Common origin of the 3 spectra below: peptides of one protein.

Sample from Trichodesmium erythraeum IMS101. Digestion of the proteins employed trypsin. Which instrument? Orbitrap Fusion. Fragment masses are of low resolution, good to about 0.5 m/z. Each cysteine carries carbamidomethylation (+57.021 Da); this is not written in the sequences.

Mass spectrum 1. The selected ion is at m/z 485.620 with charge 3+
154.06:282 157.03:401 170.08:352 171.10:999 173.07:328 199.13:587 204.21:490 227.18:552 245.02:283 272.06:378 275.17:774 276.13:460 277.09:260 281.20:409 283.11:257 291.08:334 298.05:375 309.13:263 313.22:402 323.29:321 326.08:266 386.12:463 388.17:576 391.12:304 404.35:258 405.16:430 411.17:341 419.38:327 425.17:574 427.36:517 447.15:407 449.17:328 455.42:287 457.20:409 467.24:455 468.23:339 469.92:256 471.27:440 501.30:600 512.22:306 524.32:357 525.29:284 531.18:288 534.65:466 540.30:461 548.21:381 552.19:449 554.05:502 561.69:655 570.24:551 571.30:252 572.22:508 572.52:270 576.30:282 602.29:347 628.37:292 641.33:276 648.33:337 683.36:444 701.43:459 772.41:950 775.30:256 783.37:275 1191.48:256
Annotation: y2 +GK (204.21), y3 +A (275.17), y4 +L (388.17), y5 +L (501.30), y6 +A (572.22), y7 +E (701.43), y8 +A (772.41), b2 +LL (227.18), b4 +ED (471.27), b5 +V (570.24), b6 +L (683.36), b10++ (534.65), a2 (199.13), b5 13C (571.30)
Proposed sequence: LLEDVLAEALLAGK, probability 99%

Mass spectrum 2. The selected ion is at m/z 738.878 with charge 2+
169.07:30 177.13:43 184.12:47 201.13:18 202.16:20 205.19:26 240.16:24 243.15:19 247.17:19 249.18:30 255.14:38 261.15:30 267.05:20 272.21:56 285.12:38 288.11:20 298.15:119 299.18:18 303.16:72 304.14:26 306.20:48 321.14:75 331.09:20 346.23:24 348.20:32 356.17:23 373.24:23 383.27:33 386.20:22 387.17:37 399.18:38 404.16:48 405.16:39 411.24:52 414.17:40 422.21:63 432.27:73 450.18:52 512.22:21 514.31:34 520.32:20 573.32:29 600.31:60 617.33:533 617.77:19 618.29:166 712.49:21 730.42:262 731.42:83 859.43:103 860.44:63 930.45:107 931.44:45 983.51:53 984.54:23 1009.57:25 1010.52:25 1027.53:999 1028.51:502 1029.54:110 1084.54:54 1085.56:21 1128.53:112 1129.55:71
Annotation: y2 +PR (272.21), y3 +T (373.24), y4 +F (520.32), y5 +P (617.33), y6 +I (730.42), y7 +E (859.43), y8 +A (930.45), y9 +P (1027.53), y9++ (514.31), y10 +T (1128.53), b3 +GSG (202.16), b5 +FT (450.18), b7 +PA (618.29), b9 +EI (860.44), y2-NH3 (255.14), y3-NH3 (356.17), y6-H2O (712.49), y9-H2O (1009.57), y9-NH3 (1010.52), b3-H2O (184.12), b4-H2O (331.09), b5-H2O (432.27), a4 (321.14), a5 (422.21), y6 13C (731.42), y8 13C (931.44), y9 13C (1028.51), y10 13C (1129.55)
Proposed sequence: GSGFTPAEIPFTPR, probability 99%

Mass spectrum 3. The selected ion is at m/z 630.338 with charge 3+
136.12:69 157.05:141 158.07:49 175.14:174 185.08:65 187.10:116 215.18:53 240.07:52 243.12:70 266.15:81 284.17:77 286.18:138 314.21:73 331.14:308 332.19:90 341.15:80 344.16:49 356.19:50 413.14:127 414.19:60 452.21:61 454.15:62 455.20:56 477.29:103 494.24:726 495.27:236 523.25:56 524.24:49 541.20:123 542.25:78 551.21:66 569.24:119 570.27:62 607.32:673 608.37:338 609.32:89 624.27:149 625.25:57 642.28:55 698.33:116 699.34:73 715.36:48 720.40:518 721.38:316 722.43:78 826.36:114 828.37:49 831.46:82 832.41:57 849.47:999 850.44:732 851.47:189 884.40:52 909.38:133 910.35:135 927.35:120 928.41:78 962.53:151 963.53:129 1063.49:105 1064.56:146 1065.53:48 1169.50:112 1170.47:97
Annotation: y1 +R (175.14), y3 +GV (331.14), y4 +Y (494.24), y5 +L (607.32), y6 +I (720.40), y7 +E (849.47), y8 +I (962.53), y9 +T (1063.49), b2 +VG (157.05), b3 +E (286.18), b6 +PSV (569.24), b7 +E (698.33), b8 +Q (826.36), b9 +T (927.35), b11 +IE (1169.50), y3-NH3 (314.21), y4-NH3 (477.29), y7-H2O (831.46), y9-H2O++ (523.25), b5-H2O (452.21), b6-H2O (551.21), b9-H2O (909.38), b9-NH3 (910.35), parent-H2O+++ (624.27), imm Y (136.12), y4 13C (495.27), y5 13C (608.37), y6 13C (721.38), b9 13C (928.41), b11 13C (1170.47)
Proposed sequence: VGEPSVEQTIEILYGVR, probability 99%

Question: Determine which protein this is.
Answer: ATPase AAA-2 (Tery_3380, Q10Z43).

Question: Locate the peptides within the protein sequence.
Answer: GSGFTPAEIPFTPR (70-83), VGEPSVEQTIEILYGVR (339-355), LLEDVLAEALLAGK (775-788).

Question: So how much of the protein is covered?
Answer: Of the 825 residues in the protein, the peptides cover 45, or 5%.